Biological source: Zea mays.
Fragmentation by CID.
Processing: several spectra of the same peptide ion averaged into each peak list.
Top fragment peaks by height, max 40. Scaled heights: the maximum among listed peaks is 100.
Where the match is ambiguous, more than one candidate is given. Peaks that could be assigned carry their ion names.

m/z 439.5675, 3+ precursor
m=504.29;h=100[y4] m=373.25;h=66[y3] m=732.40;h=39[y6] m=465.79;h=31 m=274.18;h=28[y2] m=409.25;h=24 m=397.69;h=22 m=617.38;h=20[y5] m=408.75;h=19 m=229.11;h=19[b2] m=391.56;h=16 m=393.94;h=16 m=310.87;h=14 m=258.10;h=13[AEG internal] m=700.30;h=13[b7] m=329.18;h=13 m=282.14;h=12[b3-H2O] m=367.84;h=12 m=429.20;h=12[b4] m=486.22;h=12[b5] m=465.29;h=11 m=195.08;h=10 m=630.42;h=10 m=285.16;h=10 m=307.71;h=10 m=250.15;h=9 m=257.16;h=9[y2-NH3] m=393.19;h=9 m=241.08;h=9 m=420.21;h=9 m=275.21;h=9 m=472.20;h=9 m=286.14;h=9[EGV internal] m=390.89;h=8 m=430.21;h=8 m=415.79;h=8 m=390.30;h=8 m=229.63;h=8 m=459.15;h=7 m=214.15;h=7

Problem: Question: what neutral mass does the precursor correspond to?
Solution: 1315.681 Da, where the mass equals 3 times (m/z − 1.00728).

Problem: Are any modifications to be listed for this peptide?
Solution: No modifications to list.

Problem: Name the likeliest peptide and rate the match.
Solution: EVAEGVDIMVVR
ID confidence: confident

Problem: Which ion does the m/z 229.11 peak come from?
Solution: The peak at m/z 229.11 is assigned to b2, which represents the first 2 residues (EV), charge 1+.